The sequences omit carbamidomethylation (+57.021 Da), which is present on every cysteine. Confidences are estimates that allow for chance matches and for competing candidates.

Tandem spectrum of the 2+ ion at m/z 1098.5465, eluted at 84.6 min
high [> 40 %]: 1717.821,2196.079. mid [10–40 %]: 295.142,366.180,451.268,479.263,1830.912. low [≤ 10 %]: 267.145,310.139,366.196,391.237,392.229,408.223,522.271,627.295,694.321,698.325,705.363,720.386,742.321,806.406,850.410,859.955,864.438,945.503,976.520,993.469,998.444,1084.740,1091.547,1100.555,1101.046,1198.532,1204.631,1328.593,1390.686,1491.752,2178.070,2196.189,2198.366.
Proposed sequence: FFALPETGEIDQQTVEIMK (very strong)
Modifications: none; Mass error: -1.6 ppm; Matched intensity: 86%; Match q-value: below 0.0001; Precursor neutral mass: 2195.078 Da; Residues the ladder does not order: P5-E6, G8-E9, T14-E16, I17-K19
Fragment annotation: y3 (391.237), y6 (720.386), y8 (976.520), y9 (1091.547), y10 (1204.631), y12 (1390.686), y13 (1491.752), y15 (1717.821), y16 (1830.912), b2 (295.142), b3 (366.180), b4 (479.263), b6 (705.363), b7 (806.406), y15-H2O++ (850.410), a2 (267.145), a4 (451.268), prec (2196.079), internal-PETGEI (627.295)

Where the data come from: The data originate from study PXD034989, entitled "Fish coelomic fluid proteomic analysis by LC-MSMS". Digestion protease: trypsin. The instrument used was timsTOF Pro.